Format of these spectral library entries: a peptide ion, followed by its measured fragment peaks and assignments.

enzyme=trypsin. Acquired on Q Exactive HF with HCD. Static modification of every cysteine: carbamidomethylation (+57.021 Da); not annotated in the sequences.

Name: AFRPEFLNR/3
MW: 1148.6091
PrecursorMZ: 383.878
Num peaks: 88
110.072 49
112.087 73 immonium R-NH3
113.071 19
115.087 37
116.072 18
120.081 760 immonium F
129.092 13
129.103 105
130.087 22
136.076 53
143.118 30
147.113 51
157.073 24
157.109 36 y1-H2O
158.093 55 y1-NH3
166.061 25
175.119 387 y1
177.102 16
185.103 23
188.112 33 b3 2+
191.118 310 a2
199.110 58
199.183 23
201.126 19
204.136 16
219.115 38 b2
227.106 60
227.464 41
227.496 71
233.167 38
238.084 17
242.188 29
245.130 24
251.153 26
254.129 27
254.164 76 int RP
255.111 53
272.135 151 y2-NH3
282.160 25
287.151 333
289.102 21
289.163 406 y2
301.155 23 b5 2+
304.178 154 int FR
327.670 67
347.218 24 a3
355.208 49
360.695 45
368.186 25
368.976 35
375.217 136 b3
379.201 27 y6-H2O 2+
388.207 45 y6 2+
402.246 408 y3
408.232 32
436.740 20
438.112 16
449.232 21
457.252 33 y7-H2O 2+
457.747 127 y7-NH3 2+
466.260 509 y7 2+
499.327 33
502.278 102
517.272 57
530.270 113 int FRPE
530.790 88 y8-H2O 2+
531.283 115 y8-NH3 2+
539.794 999 y8 2+
549.315 281 y4
573.314 186 a5
601.309 412 b5
649.350 24
660.349 98 y5-H2O
668.362 16
677.336 57
678.355 108 y5
720.383 84 a6
739.394 34
748.378 102 b6
757.402 47 y6-H2O
758.381 50 y6-NH3
775.409 417 y6
790.428 32
791.422 20
827.273 16
872.444 19
904.466 52
905.453 26
How sure: 0.99